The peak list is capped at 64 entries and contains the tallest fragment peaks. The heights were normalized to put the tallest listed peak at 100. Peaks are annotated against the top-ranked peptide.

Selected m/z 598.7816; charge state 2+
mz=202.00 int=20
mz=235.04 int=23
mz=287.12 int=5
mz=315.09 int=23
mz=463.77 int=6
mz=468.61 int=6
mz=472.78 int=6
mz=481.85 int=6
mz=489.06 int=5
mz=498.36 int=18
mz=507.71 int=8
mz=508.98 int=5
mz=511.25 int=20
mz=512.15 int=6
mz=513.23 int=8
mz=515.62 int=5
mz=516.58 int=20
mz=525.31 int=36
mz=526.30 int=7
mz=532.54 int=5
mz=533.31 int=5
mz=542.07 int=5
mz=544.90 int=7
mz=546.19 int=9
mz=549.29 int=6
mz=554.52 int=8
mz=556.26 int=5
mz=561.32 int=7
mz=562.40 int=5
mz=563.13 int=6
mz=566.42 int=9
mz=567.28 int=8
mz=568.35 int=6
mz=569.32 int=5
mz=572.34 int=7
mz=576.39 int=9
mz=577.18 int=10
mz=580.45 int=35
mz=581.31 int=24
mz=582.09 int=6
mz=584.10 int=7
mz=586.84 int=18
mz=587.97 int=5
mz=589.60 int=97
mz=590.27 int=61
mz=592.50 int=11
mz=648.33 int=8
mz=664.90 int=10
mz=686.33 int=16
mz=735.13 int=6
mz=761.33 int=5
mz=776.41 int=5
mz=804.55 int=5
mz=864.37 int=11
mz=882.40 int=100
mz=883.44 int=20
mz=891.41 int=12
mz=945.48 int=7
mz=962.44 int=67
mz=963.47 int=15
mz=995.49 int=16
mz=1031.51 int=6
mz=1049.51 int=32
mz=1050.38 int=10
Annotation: {"235.04": "y2", "549.29": "y5", "686.33": "y6", "882.40": "y8", "995.49": "y9", "498.36": "y9²⁺", "202.00": "b2", "315.09": "b3", "511.25": "b5", "648.33": "b6", "776.41": "b7", "891.41": "b8", "962.44": "b9", "1049.51": "b10", "525.31": "b10²⁺", "864.37": "y8-H2O", "546.19": "y10-H2O²⁺", "945.48": "b9-NH3", "1031.51": "b10-H2O", "287.12": "a3", "589.60": "prec-H2O²⁺", "512.15": "b5 iso1", "883.44": "y8 iso1", "963.47": "b9 iso1", "1050.38": "b10 iso1"}
Top hit: SNLPVHQDASE 0.99
Modifications: none
Chemical formula: C49H77N15O20
Monoisotopic mass: 1195.5469 Da
Error: +1.4 ppm
Observed mass: 1195.549 Da
Order not shown by the fragments: S1-N2, P4-V5

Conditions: Recorded for this sample: run type: standard; material: synthetic tryptic peptide pool. Fragmentation by CID; spectra measured on Orbitrap Fusion ETD. Fragment masses are of low resolution, good to about 0.5 m/z. These are synthetic peptides, not a digest.